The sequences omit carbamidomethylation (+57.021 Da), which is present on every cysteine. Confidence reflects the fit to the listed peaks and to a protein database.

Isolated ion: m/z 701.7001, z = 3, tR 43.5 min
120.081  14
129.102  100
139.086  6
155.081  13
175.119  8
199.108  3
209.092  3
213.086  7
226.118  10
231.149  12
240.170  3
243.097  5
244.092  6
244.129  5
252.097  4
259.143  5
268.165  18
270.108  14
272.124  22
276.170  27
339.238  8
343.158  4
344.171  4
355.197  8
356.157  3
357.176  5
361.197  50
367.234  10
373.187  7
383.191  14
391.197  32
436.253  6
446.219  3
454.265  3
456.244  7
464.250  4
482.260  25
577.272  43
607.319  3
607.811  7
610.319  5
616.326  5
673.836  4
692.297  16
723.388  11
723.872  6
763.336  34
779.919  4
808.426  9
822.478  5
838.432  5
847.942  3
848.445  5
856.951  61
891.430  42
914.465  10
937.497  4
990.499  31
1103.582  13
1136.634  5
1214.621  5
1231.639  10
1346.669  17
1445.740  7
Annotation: y1 (175.119) | y2 (361.197) | y4 (577.272) | y5 (692.297) | y6 (763.336) | y7 (891.430) | y7^2+ (446.219) | y8 (990.499) | y9 (1103.582) | y10 (1231.639) | y10^2+ (616.326) | y11 (1346.669) | y11^2+ (673.836) | y12 (1445.740) | y13^2+ (779.919) | y14^2+ (808.426) | y15^2+ (856.951) | y16^2+ (914.465) | b2 (276.170) | b3 (391.197) | y2-NH3 (344.171) | y10-NH3 (1214.621) | y10-H2O^2+ (607.319) | y10-NH3^2+ (607.811) | y15-H2O^2+ (847.942) | y15-NH3^2+ (848.445) | b2-NH3 (259.143) | b3-H2O (373.187) | internal PG (155.081) | internal DP (213.086) | internal DQ (244.092) | internal KD (244.129) | internal PGL (268.165) | internal DPG (270.108) | internal DQL (357.176) | internal PGLV (367.234) | internal DPGL (383.191) | internal LVDQ (456.244) | internal PGLVD (482.260) | internal PGLVDQ (610.319) | immonium F (120.081)
Candidates, best first:
1. FKDPGLVDQLVKADSEWR	very high
Modified residues: none
Molecular formula: C95H147N25O29
Calculated monoisotopic mass: 2102.0797 Da
Error: -0.6 ppm
Intensity explained: 72%
Protein's organism: Homo sapiens
Stretches of unproven order: F1-K2, S15-E16

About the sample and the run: The biological source of the sample is Homo sapiens. Protein digestion was performed with trypsin. The method of fragmentation was HCD.